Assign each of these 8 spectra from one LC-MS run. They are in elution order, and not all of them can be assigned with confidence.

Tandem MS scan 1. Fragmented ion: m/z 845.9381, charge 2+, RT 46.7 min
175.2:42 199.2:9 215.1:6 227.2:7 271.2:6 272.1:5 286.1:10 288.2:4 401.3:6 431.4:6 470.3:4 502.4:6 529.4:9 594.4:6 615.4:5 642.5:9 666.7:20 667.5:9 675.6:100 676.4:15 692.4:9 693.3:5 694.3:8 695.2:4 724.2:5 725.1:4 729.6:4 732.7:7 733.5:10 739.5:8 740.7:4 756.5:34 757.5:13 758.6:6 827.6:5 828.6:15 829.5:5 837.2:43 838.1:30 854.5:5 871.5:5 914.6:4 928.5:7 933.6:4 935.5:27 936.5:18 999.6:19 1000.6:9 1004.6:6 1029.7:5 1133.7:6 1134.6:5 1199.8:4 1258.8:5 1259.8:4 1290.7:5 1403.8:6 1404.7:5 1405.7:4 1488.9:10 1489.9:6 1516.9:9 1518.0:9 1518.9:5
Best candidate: LLDQAEAGDNIGALLR with a sodium ion in place of a proton (+21.982 Da) (unlocalised)
Estimated confidence: strong
What each peak is:
175.2 42 y1
199.2 9 a2
215.1 6 unknown
227.2 7 b2
271.2 6 y2-NH3
272.1 5 unknown
286.1 10 unknown
288.2 4 y2
401.3 6 y3
431.4 6 unknown
470.3 4 unknown
502.4 6 unknown
529.4 9 y5
594.4 6 unknown
615.4 5 unknown
642.5 9 y6
666.7 20 unknown
667.5 9 unknown
675.6 100 unknown
676.4 15 unknown
692.4 9 b6
693.3 5 b6 13C
694.3 8 unknown
695.2 4 unknown
724.2 5 unknown
725.1 4 unknown
729.6 4 unknown
732.7 7 unknown
733.5 10 unknown
739.5 8 y7-NH3
740.7 4 y7-NH3 13C
756.5 34 y7
757.5 13 y7 13C
758.6 6 unknown
827.6 5 unknown
828.6 15 unknown
829.5 5 unknown
837.2 43 parent-H2O++
838.1 30 unknown
854.5 5 y8-NH3
871.5 5 y8
914.6 4 unknown
928.5 7 y9
933.6 4 unknown
935.5 27 b9
936.5 18 b9 13C
999.6 19 y10
1000.6 9 y10 13C
1004.6 6 unknown
1029.7 5 unknown
1133.7 6 unknown
1134.6 5 unknown
1199.8 4 y12
1258.8 5 unknown
1259.8 4 unknown
1290.7 5 b13
1403.8 6 b14
1404.7 5 b14 13C
1405.7 4 unknown
1488.9 10 unknown
1489.9 6 unknown
1516.9 9 b15
1518.0 9 b15 13C
1518.9 5 unknown

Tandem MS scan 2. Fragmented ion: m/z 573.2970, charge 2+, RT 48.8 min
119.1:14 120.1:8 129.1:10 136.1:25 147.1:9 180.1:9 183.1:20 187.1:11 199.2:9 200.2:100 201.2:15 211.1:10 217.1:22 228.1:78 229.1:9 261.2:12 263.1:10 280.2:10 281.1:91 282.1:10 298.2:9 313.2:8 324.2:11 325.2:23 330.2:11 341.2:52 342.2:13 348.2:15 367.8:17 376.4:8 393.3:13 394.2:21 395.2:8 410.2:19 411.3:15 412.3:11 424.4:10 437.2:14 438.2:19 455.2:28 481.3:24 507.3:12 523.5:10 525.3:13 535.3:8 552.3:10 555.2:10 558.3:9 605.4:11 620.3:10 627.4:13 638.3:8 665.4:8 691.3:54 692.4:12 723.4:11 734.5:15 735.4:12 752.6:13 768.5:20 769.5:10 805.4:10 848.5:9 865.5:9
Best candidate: NLLNPISLM(+15.99)D
Estimated confidence: very strong
Modified residues: oxidation on M9; Formula: C49H84N12O17S
What each peak is:
119.1 14 unknown
120.1 8 unknown
129.1 10 unknown
136.1 25 unknown
147.1 9 unknown
180.1 9 unknown
183.1 20 unknown
187.1 11 unknown
199.2 9 unknown
200.2 100 a2
201.2 15 unknown
211.1 10 b2-NH3
217.1 22 unknown
228.1 78 b2
229.1 9 unknown
261.2 12 unknown
263.1 10 y2-H2O
280.2 10 unknown
281.1 91 y2
282.1 10 unknown
298.2 9 unknown
313.2 8 a3
324.2 11 b3-NH3
325.2 23 unknown
330.2 11 unknown
341.2 52 b3
342.2 13 unknown
348.2 15 unknown
367.8 17 unknown
376.4 8 unknown
393.3 13 unknown
394.2 21 y3
395.2 8 unknown
410.2 19 unknown
411.3 15 unknown
412.3 11 unknown
424.4 10 unknown
437.2 14 b4-H2O
438.2 19 b4-NH3
455.2 28 b4
481.3 24 y4
507.3 12 unknown
523.5 10 unknown
525.3 13 unknown
535.3 8 b5-NH3
552.3 10 b5
555.2 10 unknown
558.3 9 unknown
605.4 11 unknown
620.3 10 unknown
627.4 13 unknown
638.3 8 unknown
665.4 8 b6
691.3 54 y6
692.4 12 y6 13C
723.4 11 unknown
734.5 15 unknown
735.4 12 unknown
752.6 13 unknown
768.5 20 unknown
769.5 10 unknown
805.4 10 y7
848.5 9 b8-NH3
865.5 9 b8

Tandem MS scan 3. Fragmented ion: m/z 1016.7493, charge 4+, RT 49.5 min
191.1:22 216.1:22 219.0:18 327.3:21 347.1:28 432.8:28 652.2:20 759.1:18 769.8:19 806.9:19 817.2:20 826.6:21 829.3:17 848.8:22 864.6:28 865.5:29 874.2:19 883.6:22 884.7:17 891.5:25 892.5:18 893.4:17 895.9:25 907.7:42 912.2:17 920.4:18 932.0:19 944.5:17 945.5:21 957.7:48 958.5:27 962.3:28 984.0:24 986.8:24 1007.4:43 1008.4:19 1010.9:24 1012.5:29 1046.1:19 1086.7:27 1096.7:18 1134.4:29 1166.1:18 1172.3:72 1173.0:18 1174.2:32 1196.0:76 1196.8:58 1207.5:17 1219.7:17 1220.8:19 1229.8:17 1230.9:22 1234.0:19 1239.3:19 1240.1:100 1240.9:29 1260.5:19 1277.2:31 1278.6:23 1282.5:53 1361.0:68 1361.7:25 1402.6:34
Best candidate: SMQMAINDAGIKPEEVNYVNAHGTSTPLNDPGEVHVVK as its M+2 isotope
Estimated confidence: strong
Modified residues: none; Formula: C174H277N49O59S2
What each peak is:
191.1 22 a2
216.1 22 unknown
219.0 18 b2
327.3 21 y3-H2O
347.1 28 b3
432.8 28 y8++
652.2 20 unknown
759.1 18 unknown
769.8 19 unknown
806.9 19 unknown
817.2 20 unknown
826.6 21 unknown
829.3 17 unknown
848.8 22 unknown
864.6 28 y8
865.5 29 unknown
874.2 19 unknown
883.6 22 unknown
884.7 17 unknown
891.5 25 b8
892.5 18 b8 13C
893.4 17 unknown
895.9 25 unknown
907.7 42 unknown
912.2 17 unknown
920.4 18 unknown
932.0 19 unknown
944.5 17 b9-H2O
945.5 21 b9-NH3
957.7 48 unknown
958.5 27 unknown
962.3 28 b9
984.0 24 unknown
986.8 24 y19++
1007.4 43 unknown
1008.4 19 unknown
1010.9 24 unknown
1012.5 29 unknown
1046.1 19 b19++
1086.7 27 unknown
1096.7 18 unknown
1134.4 29 y32+++
1166.1 18 unknown
1172.3 72 y33+++
1173.0 18 unknown
1174.2 32 unknown
1196.0 76 y34+++
1196.8 58 unknown
1207.5 17 b22++
1219.7 17 unknown
1220.8 19 unknown
1229.8 17 unknown
1230.9 22 unknown
1234.0 19 unknown
1239.3 19 unknown
1240.1 100 b35+++
1240.9 29 unknown
1260.5 19 b12
1277.2 31 b24-H2O++
1278.6 23 unknown
1282.5 53 unknown
1361.0 68 unknown
1361.7 25 unknown
1402.6 34 unknown

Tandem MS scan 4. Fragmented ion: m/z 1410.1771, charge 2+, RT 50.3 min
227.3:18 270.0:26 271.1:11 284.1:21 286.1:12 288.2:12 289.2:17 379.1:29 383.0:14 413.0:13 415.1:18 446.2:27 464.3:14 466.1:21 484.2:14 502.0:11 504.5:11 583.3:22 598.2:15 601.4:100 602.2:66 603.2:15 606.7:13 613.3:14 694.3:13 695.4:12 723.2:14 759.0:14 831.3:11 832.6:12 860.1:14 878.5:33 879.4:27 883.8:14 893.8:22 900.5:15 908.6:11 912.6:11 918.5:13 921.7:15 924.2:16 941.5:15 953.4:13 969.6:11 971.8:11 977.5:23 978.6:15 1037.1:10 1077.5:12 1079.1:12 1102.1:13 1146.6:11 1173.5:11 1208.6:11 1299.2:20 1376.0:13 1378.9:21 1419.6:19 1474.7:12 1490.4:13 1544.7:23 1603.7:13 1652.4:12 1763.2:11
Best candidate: ADTITITDLNGTEGLNNVVNYPGYGAH
Estimated confidence: strong
Modified residues: none; Formula: C122H187N33O44
What each peak is:
227.3 18 y2
270.0 26 unknown
271.1 11 unknown
284.1 21 y3
286.1 12 unknown
288.2 12 b3
289.2 17 unknown
379.1 29 unknown
383.0 14 unknown
413.0 13 unknown
415.1 18 unknown
446.2 27 unknown
464.3 14 unknown
466.1 21 unknown
484.2 14 unknown
502.0 11 unknown
504.5 11 unknown
583.3 22 y6-H2O
598.2 15 unknown
601.4 100 y6
602.2 66 unknown
603.2 15 unknown
606.7 13 unknown
613.3 14 unknown
694.3 13 unknown
695.4 12 unknown
723.2 14 unknown
759.0 14 unknown
831.3 11 unknown
832.6 12 unknown
860.1 14 unknown
878.5 33 y8
879.4 27 unknown
883.8 14 unknown
893.8 22 unknown
900.5 15 unknown
908.6 11 unknown
912.6 11 unknown
918.5 13 unknown
921.7 15 unknown
924.2 16 unknown
941.5 15 unknown
953.4 13 unknown
969.6 11 unknown
971.8 11 unknown
977.5 23 y9
978.6 15 y9 13C
1037.1 10 unknown
1077.5 12 unknown
1079.1 12 unknown
1102.1 13 unknown
1146.6 11 unknown
1173.5 11 unknown
1208.6 11 unknown
1299.2 20 unknown
1376.0 13 unknown
1378.9 21 unknown
1419.6 19 unknown
1474.7 12 y14
1490.4 13 unknown
1544.7 23 unknown
1603.7 13 y15
1652.4 12 unknown
1763.2 11 unknown

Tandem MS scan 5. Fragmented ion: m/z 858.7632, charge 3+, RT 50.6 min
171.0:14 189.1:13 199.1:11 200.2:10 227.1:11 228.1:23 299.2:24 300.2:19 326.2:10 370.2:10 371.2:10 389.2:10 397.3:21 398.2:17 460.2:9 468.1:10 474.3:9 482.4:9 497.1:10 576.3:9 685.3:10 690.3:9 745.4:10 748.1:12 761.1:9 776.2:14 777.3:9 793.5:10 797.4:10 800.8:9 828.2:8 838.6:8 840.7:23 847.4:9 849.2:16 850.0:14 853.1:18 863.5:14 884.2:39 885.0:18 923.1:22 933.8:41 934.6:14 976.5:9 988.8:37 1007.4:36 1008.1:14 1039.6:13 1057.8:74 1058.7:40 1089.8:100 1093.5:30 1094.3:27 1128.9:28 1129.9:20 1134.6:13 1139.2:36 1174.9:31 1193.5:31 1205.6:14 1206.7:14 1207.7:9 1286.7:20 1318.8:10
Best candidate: STEAATFVSEEDNSLVGRVIAYSK as its M+1 isotope
Estimated confidence: strong
Not ruled out: STEAATFVSEEDN(+0.98)SLVGRVIAYSK, very weak
Deamidation and a 13C precursor both add about 1 Da.
Modified residues: none; Formula: C111H177N29O41
What each peak is under the best match:
171.0 14 b2-H2O
189.1 13 b2
199.1 11 y3++
200.2 10 unknown
227.1 11 unknown
228.1 23 unknown
299.2 24 unknown
300.2 19 unknown
326.2 10 unknown
370.2 10 unknown
371.2 10 b4-H2O
389.2 10 b4
397.3 21 y3
398.2 17 unknown
460.2 9 b5
468.1 10 y4
474.3 9 unknown
482.4 9 unknown
497.1 10 y9++
576.3 9 unknown
685.3 10 unknown
690.3 9 b7-H2O
745.4 10 unknown
748.1 12 unknown
761.1 9 unknown
776.2 14 y14++
777.3 9 unknown
793.5 10 unknown
797.4 10 unknown
800.8 9 unknown
828.2 8 unknown
838.6 8 unknown
840.7 23 y15++ or b16++
847.4 9 unknown
849.2 16 unknown
850.0 14 unknown
853.1 18 unknown
863.5 14 unknown
884.2 39 y16++
885.0 18 unknown
923.1 22 unknown
933.8 41 y17++
934.6 14 unknown
976.5 9 unknown
988.8 37 unknown
1007.4 36 y18++
1008.1 14 unknown
1039.6 13 unknown
1057.8 74 y19++
1058.7 40 unknown
1089.8 100 unknown
1093.5 30 y20++
1094.3 27 unknown
1128.9 28 y21++
1129.9 20 unknown
1134.6 13 unknown
1139.2 36 unknown
1174.9 31 unknown
1193.5 31 y22++
1205.6 14 unknown
1206.7 14 unknown
1207.7 9 unknown
1286.7 20 unknown
1318.8 10 unknown

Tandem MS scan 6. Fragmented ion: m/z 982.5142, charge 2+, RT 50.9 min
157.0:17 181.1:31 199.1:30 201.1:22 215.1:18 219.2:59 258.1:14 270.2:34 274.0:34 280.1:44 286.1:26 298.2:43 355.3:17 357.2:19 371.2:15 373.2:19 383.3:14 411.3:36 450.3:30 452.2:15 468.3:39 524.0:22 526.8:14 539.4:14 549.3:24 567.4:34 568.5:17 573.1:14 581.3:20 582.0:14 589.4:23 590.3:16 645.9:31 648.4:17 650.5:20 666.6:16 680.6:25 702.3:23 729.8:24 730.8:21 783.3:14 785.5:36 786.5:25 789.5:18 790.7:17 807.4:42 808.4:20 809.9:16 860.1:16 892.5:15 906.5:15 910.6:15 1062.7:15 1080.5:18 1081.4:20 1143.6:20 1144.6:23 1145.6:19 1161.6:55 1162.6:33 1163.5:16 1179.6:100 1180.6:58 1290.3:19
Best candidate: SDAVKFEDSTVPTVLGVTV
Estimated confidence: strong
Modified residues: none; Formula: C87H142N20O31
What each peak is:
157.0 17 unknown
181.1 31 unknown
199.1 30 unknown
201.1 22 y2-H2O
215.1 18 unknown
219.2 59 y2
258.1 14 unknown
270.2 34 unknown
274.0 34 b3
280.1 44 unknown
286.1 26 unknown
298.2 43 unknown
355.3 17 b4-H2O
357.2 19 y4-H2O
371.2 15 unknown
373.2 19 b4
383.3 14 unknown
411.3 36 unknown
450.3 30 unknown
452.2 15 unknown
468.3 39 unknown
524.0 22 unknown
526.8 14 unknown
539.4 14 unknown
549.3 24 unknown
567.4 34 unknown
568.5 17 unknown
573.1 14 unknown
581.3 20 unknown
582.0 14 unknown
589.4 23 unknown
590.3 16 unknown
645.9 31 unknown
648.4 17 b6
650.5 20 unknown
666.6 16 unknown
680.6 25 unknown
702.3 23 unknown
729.8 24 unknown
730.8 21 unknown
783.3 14 unknown
785.5 36 y8
786.5 25 unknown
789.5 18 unknown
790.7 17 unknown
807.4 42 unknown
808.4 20 unknown
809.9 16 unknown
860.1 16 unknown
892.5 15 b8
906.5 15 unknown
910.6 15 unknown
1062.7 15 unknown
1080.5 18 b10
1081.4 20 unknown
1143.6 20 unknown
1144.6 23 unknown
1145.6 19 unknown
1161.6 55 b11-H2O
1162.6 33 b11-H2O 13C
1163.5 16 unknown
1179.6 100 b11
1180.6 58 b11 13C
1290.3 19 unknown

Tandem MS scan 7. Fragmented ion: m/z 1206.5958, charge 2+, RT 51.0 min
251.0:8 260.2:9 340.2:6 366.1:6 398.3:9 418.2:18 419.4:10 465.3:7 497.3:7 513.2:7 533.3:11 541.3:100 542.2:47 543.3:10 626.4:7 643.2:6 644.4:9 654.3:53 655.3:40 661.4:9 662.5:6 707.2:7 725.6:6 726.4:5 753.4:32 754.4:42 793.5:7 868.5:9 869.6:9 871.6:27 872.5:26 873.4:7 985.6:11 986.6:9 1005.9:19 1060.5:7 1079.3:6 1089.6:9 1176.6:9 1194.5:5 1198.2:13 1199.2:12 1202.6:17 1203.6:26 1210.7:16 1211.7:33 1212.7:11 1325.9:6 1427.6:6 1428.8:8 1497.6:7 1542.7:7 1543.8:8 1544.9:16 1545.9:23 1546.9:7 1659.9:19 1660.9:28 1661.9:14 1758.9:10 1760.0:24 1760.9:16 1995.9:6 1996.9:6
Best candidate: (+27.99)-DIFHIVDGYNPQNPIQDGTIK
Estimated confidence: moderate
What each peak is:
251.0 8 unknown
260.2 9 y2
340.2 6 unknown
366.1 6 unknown
398.3 9 unknown
418.2 18 y4
419.4 10 unknown
465.3 7 unknown
497.3 7 unknown
513.2 7 a4
533.3 11 y5
541.3 100 b4
542.2 47 b4 13C
543.3 10 unknown
626.4 7 a5
643.2 6 y6-H2O
644.4 9 y6-NH3
654.3 53 b5
655.3 40 unknown
661.4 9 y6
662.5 6 unknown
707.2 7 unknown
725.6 6 a6
726.4 5 unknown
753.4 32 b6
754.4 42 unknown
793.5 7 unknown
868.5 9 b7
869.6 9 unknown
871.6 27 y8
872.5 26 unknown
873.4 7 unknown
985.6 11 y9
986.6 9 unknown
1005.9 19 unknown
1060.5 7 a9
1079.3 6 unknown
1089.6 9 unknown
1176.6 9 unknown
1194.5 5 unknown
1198.2 13 unknown
1199.2 12 unknown
1202.6 17 b10
1203.6 26 unknown
1210.7 16 y11
1211.7 33 unknown
1212.7 11 unknown
1325.9 6 unknown
1427.6 6 b12
1428.8 8 unknown
1497.6 7 unknown
1542.7 7 unknown
1543.8 8 unknown
1544.9 16 y14
1545.9 23 unknown
1546.9 7 unknown
1659.9 19 y15
1660.9 28 unknown
1661.9 14 unknown
1758.9 10 y16
1760.0 24 unknown
1760.9 16 unknown
1995.9 6 unknown
1996.9 6 unknown

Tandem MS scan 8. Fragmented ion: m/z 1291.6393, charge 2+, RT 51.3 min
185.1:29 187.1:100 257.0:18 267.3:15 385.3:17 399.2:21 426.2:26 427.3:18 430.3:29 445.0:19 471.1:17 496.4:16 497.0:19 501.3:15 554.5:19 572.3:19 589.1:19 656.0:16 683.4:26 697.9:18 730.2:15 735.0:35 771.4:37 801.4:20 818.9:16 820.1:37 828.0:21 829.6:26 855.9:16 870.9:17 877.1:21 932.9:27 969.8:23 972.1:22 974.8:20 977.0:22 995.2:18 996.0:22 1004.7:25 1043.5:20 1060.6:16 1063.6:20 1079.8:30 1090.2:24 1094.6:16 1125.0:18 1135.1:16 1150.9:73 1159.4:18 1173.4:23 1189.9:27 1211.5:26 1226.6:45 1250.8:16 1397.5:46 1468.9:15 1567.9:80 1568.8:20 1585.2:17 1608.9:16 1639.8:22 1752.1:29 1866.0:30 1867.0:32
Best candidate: AVSPAVTNADHYLEVALNSDAGSLPA
Estimated confidence: strong
Modified residues: none; Formula: C112H176N30O40
What each peak is:
185.1 29 unknown
187.1 100 y2
257.0 18 unknown
267.3 15 unknown
385.3 17 unknown
399.2 21 unknown
426.2 26 b5
427.3 18 unknown
430.3 29 unknown
445.0 19 unknown
471.1 17 unknown
496.4 16 unknown
497.0 19 unknown
501.3 15 unknown
554.5 19 unknown
572.3 19 unknown
589.1 19 unknown
656.0 16 unknown
683.4 26 unknown
697.9 18 unknown
730.2 15 unknown
735.0 35 b14++
771.4 37 unknown
801.4 20 unknown
818.9 16 unknown
820.1 37 b16++ or y16-H2O++
828.0 21 unknown
829.6 26 unknown
855.9 16 unknown
870.9 17 unknown
877.1 21 unknown
932.9 27 unknown
969.8 23 unknown
972.1 22 unknown
974.8 20 unknown
977.0 22 b19++
995.2 18 unknown
996.0 22 unknown
1004.7 25 unknown
1043.5 20 unknown
1060.6 16 unknown
1063.6 20 b11
1079.8 30 unknown
1090.2 24 unknown
1094.6 16 unknown
1125.0 18 unknown
1135.1 16 unknown
1150.9 73 unknown
1159.4 18 unknown
1173.4 23 unknown
1189.9 27 unknown
1211.5 26 unknown
1226.6 45 b12
1250.8 16 unknown
1397.5 46 unknown
1468.9 15 b14
1567.9 80 b15
1568.8 20 b15 13C
1585.2 17 unknown
1608.9 16 unknown
1639.8 22 y16-NH3
1752.1 29 b17
1866.0 30 b18
1867.0 32 b18 13C

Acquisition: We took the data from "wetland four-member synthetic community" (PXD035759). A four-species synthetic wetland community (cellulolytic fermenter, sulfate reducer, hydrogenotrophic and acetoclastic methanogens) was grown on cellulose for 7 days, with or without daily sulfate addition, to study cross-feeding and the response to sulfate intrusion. Sample conditions: organism: Ruminiclostridium cellulolyticum + Desulfovibrio vulgaris + Methanospirillum hungatei + Methanosaeta concilii; strain: H10 + Hildenborough + JF-1 + GP6; material: cells (quad-culture cell pellet); medium: modified VM medium with 10 g/L cellulose. The peptides result from digestion with trypsin. Acquisition: HCD on LTQ Orbitrap Elite. Fragment tolerance: 0.5 m/z.